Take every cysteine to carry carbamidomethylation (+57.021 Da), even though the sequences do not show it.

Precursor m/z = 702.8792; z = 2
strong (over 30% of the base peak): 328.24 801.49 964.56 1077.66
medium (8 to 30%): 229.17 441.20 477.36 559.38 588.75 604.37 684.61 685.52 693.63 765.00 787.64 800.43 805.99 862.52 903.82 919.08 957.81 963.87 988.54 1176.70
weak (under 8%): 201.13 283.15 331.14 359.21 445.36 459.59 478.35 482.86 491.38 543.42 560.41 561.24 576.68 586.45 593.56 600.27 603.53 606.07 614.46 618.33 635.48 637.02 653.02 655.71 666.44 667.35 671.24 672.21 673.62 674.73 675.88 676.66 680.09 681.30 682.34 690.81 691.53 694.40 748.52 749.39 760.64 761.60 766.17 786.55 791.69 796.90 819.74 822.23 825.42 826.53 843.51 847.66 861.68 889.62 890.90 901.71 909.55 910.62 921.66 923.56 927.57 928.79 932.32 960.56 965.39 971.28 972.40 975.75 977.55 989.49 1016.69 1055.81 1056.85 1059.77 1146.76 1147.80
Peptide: DIVIYPDAYSIK[Label:13C(6)15N(2)] (confidence 35%)
Neutral mass: 1403.744 Da
Marked peaks: 964.56 (y8) | 801.49 (y7) | 1077.66 (y9) | 328.24 (b3) | 604.37 (b5) | 441.20 (b4) | 588.75 (y10++) | 1176.70 (y10) | 229.17 (b2) | 586.45 (b5-H2O) | 965.39 (y8 isotope) | 201.13 (a2)

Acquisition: The sample under study is from Staphylococcus aureus subsp. aureus str. Newman. Peptides were produced with trypsin as the protease. Fragmentation: CID. Low-resolution MS/MS; allow 0.5 m/z on fragment masses.